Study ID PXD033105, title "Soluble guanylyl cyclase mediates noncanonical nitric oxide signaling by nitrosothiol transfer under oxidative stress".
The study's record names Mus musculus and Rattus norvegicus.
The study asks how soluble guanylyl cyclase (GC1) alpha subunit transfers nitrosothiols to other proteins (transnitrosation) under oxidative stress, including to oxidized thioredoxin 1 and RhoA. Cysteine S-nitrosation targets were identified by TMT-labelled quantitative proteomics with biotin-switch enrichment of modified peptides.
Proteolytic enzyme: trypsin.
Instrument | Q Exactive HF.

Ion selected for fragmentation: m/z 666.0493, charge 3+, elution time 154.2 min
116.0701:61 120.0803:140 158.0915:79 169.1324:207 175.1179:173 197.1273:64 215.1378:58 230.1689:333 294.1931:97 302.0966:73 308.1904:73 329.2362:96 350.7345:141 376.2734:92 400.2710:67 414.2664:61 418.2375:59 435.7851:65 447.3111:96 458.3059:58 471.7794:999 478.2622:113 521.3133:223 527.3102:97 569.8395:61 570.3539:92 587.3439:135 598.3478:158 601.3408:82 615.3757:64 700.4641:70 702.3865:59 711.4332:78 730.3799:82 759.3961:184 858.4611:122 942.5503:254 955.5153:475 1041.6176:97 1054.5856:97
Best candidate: (tmt)-RTGAIVDVPVGDELLGR - confident
PTMs: a TMT 6/10/11-plex tag on the N-terminus | Theoretical neutral mass: 1995.1316 Da | Mass error: -2.8 ppm | Explained intensity: 76% | Backbone bonds with an ion: 9 of 16 | Stretches of unproven order: R1-A4, I5-V6, G11-D12, L14-G16
Marked peaks:
158.0915,y1-17
169.1324,internal VP-28
175.1179,y1
197.1273,internal VP
230.1689,tag ion
302.0966,internal GDE
308.1904,b4^2+
414.2664,b6^2+
458.3059,y4
471.7794,b7^2+
478.2622,y9^2+
521.3133,b8^2+
527.3102,b3-17
569.8395,b9^2+
587.3439,y5
598.3478,b4-17
615.3757,b4
711.4332,b5-17
759.3961,y7
858.4611,y8
942.5503,b7
955.5153,y9
1041.6176,b8
1054.5856,y10